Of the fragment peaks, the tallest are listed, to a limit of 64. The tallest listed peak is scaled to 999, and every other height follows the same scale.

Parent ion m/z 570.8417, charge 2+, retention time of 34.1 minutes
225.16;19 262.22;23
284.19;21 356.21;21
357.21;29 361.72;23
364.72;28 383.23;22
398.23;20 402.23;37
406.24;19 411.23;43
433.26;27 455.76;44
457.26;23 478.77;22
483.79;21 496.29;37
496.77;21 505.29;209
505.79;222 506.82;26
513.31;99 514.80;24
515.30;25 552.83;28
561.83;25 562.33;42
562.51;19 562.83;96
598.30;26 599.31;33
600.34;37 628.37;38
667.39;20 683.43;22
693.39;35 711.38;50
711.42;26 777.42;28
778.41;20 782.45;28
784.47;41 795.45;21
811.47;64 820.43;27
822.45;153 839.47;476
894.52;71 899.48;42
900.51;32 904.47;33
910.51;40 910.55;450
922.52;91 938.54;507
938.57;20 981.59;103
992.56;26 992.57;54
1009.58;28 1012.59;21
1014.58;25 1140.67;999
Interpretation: KLDRPTQVAL 80%; or KLDRPTQVAI 20%
Observed mass: 1139.669 Da
Annotation, taking the likeliest candidate: 225.16 [b(2)-NH3], 356.21 [b(6)++], 357.21 [b(3)], 411.23 [b(7)-H2O++], 496.29 [b(4)-NH3], 505.29 [b(9)++], 505.79 [b(9)++ isotope], 513.31 [b(4)], 561.83 [precursor-H2O++], 562.33 [precursor-NH3++], 628.37 [y(6)], 693.39 [b(6)-H2O], 711.42 [b(6)], 784.47 [y(7)], 811.47 [a(7)], 822.45 [b(7)-NH3], 839.47 [b(7)], 899.48 [y(8)], 910.55 [a(8)], 938.54 [b(8)], 981.59 [a(9)], 992.56 [b(9)-NH3], 1009.58 [b(9)], 1012.59 [y(9)], 1140.67 [precursor]

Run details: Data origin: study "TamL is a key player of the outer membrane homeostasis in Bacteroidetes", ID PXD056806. The sample under study is from Flavobacterium johnsoniae. Recorded for this sample: medium: CYE medium. The proteins had been digested by trypsin. For these measurements the instrument was timsTOF Pro.